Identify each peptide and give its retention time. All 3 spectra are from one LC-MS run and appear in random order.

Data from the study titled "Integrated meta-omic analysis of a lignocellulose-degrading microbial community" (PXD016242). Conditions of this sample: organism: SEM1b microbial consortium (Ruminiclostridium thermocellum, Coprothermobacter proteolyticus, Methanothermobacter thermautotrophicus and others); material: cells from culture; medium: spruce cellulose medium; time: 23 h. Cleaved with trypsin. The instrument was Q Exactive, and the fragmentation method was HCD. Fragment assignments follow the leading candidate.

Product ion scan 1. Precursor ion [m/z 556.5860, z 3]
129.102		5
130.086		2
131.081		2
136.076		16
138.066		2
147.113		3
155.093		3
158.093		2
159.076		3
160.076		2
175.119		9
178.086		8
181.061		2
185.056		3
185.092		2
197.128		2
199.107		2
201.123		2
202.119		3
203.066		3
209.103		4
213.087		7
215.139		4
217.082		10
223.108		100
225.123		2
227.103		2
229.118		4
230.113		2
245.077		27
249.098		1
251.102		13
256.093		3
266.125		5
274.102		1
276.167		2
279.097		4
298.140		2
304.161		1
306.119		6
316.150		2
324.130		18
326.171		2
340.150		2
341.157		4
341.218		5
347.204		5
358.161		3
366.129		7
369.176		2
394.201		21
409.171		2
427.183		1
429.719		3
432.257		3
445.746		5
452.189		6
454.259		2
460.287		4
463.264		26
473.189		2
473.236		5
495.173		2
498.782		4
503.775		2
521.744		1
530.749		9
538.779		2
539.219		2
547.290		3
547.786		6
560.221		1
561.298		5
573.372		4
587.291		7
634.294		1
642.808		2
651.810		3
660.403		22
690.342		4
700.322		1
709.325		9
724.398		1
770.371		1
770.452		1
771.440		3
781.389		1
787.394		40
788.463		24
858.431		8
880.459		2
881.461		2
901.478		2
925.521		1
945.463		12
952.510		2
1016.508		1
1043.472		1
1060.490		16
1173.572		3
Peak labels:
131.081  int(SA-CO)
136.076  Y immonium
158.093  y1-NH3
159.076  int(SA)
175.119  y1
185.056  int(DS-H2O)
199.107  int(PE-CO)
201.123  int(ID-CO)
203.066  int(DS)
217.082  int(DQ(+0.98)-CO)
223.108  a2
227.103  int(PE)
229.118  int(ID)
245.077  int(DQ(+0.98))
251.102  b2
256.093  int(DSA-H2O)
274.102  int(DSA)
279.097  int(YD)
298.140  int(APE)
304.161  y2
316.150  int(IDS)
358.161  int(DQ(+0.98)I)
366.129  b3
394.201  y6++
427.183  int(APEE)
429.719  y7++
432.257  y3
473.189  int(DQ(+0.98)ID)
473.236  y8++
495.173  b4
521.744  y9-H2O++
530.749  y9++
561.298  y4
587.291  y10++
642.808  y11-H2O++
651.810  y11++
690.342  y5
700.322  y12-H2O++
709.325  y12++
770.371  y6-NH3
787.394  y6
858.431  y7
945.463  y8
1043.472  y9-NH3
1060.490  y9
1173.572  y10
ID: SYDQ(+0.98)IDSAPEEKER
Estimated probability: 99%
Not ruled out: none
Elution time: 16.0 minutes

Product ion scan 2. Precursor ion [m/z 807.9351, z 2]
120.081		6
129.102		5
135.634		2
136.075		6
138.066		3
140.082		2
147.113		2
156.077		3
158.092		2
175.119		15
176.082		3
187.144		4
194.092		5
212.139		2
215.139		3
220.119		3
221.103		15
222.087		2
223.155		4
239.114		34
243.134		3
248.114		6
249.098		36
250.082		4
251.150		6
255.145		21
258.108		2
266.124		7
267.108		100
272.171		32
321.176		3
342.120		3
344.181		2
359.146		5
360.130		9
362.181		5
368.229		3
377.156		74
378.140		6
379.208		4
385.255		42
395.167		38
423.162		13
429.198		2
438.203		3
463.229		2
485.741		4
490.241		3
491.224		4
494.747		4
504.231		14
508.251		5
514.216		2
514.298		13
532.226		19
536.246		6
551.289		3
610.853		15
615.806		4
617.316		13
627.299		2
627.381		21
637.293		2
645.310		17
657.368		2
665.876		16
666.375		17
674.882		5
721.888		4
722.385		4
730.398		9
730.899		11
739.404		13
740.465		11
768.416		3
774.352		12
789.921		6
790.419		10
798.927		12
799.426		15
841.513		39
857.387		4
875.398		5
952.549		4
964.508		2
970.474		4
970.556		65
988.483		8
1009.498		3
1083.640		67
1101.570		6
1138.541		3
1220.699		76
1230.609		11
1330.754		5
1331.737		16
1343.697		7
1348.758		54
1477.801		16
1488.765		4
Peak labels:
158.092  y1-NH3
175.119  y1
187.144  int(TI-CO)
215.139  int(TI)
223.155  int(HL-CO)
239.114  a2
243.134  int(LE)
249.098  b2-H2O
251.150  int(HL)
255.145  y2-NH3
258.108  int(EQ)
266.124  int(QH)
267.108  b2
272.171  y2
344.181  int(LET)
368.229  y3-NH3
377.156  b3-H2O
378.140  b3-NH3
379.208  int(QHL)
385.255  y3
395.167  b3
429.198  b7-H2O++
438.203  b7++
485.741  b8-H2O++
494.747  b8++
504.231  a4
508.251  int(EQHL)
514.216  b4-H2O
514.298  y4
532.226  b4
551.289  b9++
610.853  y10++
615.806  b10++
617.316  a5
627.299  b5-H2O
627.381  y5
645.310  b5
665.876  y11-H2O++
666.375  y11-NH3++
674.882  y11++
730.398  y12-H2O++
730.899  y12-H2O++ isotope
739.404  y12++
740.465  y6
774.352  b6
798.927  parent-H2O++
799.426  parent-NH3++
841.513  y7
857.387  b7-H2O
875.398  b7
952.549  y8-H2O
970.474  b8-H2O
970.556  y8
988.483  b8
1083.640  y9
1101.570  b9
1220.699  y10
1230.609  b10
1330.754  y11-H2O
1331.737  y11-NH3
1343.697  b11
1348.758  y11
1477.801  y12
ID: HEQHLETILELPR
Estimated probability: 99%
Not ruled out: none
Elution time: 30.9 minutes

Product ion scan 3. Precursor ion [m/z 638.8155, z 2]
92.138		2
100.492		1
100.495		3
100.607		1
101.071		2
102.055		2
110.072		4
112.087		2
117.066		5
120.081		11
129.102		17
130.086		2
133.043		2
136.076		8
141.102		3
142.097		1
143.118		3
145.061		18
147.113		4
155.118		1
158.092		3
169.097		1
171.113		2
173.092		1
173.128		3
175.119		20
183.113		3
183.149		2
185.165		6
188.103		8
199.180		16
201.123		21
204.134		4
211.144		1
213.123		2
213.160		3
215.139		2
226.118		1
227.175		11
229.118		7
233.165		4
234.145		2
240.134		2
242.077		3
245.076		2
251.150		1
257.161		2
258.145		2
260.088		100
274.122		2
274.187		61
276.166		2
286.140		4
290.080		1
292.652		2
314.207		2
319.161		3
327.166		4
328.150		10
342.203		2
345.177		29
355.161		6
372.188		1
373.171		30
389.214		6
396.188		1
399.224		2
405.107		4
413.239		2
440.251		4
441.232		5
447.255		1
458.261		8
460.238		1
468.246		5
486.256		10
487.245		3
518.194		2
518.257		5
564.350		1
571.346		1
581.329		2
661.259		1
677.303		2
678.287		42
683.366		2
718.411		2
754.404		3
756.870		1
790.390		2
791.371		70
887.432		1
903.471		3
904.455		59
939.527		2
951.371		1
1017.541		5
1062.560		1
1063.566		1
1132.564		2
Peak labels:
102.055  E immonium
112.087  R-NH3 immonium
117.066  a2
133.043  C(cam) immonium
145.061  b2
158.092  y1-NH3
175.119  y1
199.180  int(IL-CO)
201.123  int(DI-CO)
227.175  int(IL)
229.118  int(DI)
242.077  b3-H2O
245.076  int(EN(+0.98))
257.161  y2-NH3
260.088  b3
274.122  int(LC(+57.02))
274.187  y2
286.140  int(GDI)
290.080  int(C(+57.02)E)
342.203  int(DIL)
345.177  a4
355.161  b4-H2O
372.188  y3-NH3
373.171  b4
389.214  y3
396.188  y6++
399.224  int(GDIL)
405.107  int(C(+57.02)EN(+0.98))
458.261  a5
468.246  b5-H2O
486.256  b5
518.194  int(LC(+57.02)EN(+0.98))
518.257  y4
581.329  b6-H2O
661.259  y5-NH3
678.287  y5
791.371  y6
887.432  y7-NH3
904.455  y7
1017.541  y8
1132.564  y9
ID: SGDILLC(+57.02)EN(+0.98)VR
Estimated probability: 99%
Not ruled out: none
Elution time: 31.9 minutes